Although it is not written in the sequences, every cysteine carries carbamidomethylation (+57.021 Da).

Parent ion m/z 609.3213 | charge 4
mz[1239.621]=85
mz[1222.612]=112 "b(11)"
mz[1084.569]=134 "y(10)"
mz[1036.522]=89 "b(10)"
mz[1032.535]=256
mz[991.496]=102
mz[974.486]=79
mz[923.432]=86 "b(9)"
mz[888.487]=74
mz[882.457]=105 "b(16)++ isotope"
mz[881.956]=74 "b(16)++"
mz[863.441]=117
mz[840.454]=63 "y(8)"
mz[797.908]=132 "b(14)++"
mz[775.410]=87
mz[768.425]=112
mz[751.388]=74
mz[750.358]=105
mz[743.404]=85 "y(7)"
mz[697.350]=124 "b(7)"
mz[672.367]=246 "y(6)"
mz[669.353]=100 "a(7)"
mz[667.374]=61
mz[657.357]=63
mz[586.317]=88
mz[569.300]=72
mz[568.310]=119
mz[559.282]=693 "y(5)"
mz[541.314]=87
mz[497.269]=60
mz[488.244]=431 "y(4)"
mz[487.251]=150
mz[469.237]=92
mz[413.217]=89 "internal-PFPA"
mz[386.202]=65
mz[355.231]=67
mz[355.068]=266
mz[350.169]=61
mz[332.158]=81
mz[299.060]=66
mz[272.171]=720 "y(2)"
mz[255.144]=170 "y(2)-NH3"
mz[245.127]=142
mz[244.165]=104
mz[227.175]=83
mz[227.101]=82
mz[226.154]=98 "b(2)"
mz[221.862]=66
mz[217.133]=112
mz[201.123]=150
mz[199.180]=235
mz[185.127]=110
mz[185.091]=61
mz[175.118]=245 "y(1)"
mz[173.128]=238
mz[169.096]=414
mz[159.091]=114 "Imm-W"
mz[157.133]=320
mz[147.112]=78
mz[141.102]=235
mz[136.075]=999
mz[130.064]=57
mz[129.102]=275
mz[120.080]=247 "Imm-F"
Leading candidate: KPSPAESPELWKPFPAIASEPR
Chance of being right: 0.99
PTMs: none
Calculated monoisotopic mass: 2433.2692 Da
Precursor error: -5.4 ppm
Explained intensity: 40%
Backbone bonds with an ion: 13 of 21
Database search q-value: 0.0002
Neutral mass: 2433.256 Da
Order taken from the database: K1-P2, S3-S7, P8-E9, P13-F14, S19-E20

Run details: The sample analysed here came from Mus musculus. The sample: material: male germ cells; fraction: fraction 4. The digesting enzyme was trypsin. These are HCD spectra acquired on Q Exactive HF.